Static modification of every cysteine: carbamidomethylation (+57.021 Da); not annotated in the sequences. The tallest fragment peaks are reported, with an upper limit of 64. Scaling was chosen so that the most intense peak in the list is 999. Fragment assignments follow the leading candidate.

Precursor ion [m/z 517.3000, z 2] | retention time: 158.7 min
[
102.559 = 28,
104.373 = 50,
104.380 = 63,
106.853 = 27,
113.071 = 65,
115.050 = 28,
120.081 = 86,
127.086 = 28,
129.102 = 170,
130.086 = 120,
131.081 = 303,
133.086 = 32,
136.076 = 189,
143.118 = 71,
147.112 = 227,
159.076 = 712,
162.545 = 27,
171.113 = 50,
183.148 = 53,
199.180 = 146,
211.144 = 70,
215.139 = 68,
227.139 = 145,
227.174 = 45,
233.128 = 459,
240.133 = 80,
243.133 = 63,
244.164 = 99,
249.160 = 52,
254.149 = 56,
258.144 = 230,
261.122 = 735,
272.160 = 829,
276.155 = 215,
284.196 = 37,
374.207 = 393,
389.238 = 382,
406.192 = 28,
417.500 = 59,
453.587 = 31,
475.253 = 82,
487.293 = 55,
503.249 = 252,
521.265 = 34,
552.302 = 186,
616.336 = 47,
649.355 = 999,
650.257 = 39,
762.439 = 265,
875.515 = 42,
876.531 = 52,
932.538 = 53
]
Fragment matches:
147.112 → y1+
276.155 → y2+
389.238 → y3+
552.302 → y4+
649.355 → y5+
762.439 → y6+
875.515 → y7+
932.538 → y8+
159.076 → b2+
272.160 → b3+
129.102 → y1-H2O+
130.086 → y1-NH3+
258.144 → y2-H2O+
254.149 → b3-H2O+
131.081 → a2+
244.164 → a3+
143.118 → int GL-CO
171.113 → int GL
183.148 → int LP-CO
199.180 → int LL-CO
211.144 → int LP
215.139 → int LE-CO
227.174 → int LL
233.128 → int PY-CO
243.133 → int LE
261.122 → int PY
284.196 → int GLL
374.207 → int LPY
487.293 → int LLPY
503.249 → int PYLE
136.076 → Imm-Y
Possible sequences:
- TGLLPYLEK, secure
Elemental formula: C49H80N10O14 | Monoisotopic mass: 1032.5855 Da | Precursor mass error: -0.1 ppm | Share of listed intensity explained: 88% | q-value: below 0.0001 | From protein: Aconitate hydratase (acnA_2, A0ABR4RDX1) | Residues: 485-493 | Neutral mass: 1032.585 Da | Stretches of unproven order: none

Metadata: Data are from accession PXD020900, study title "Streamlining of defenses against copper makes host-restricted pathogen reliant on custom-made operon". Sample source (organism): Bordetella bronchiseptica. Sample details: material: cells; medium: Stainer-Scholte medium. Proteolysis: trypsin. The instrument used was Q Exactive.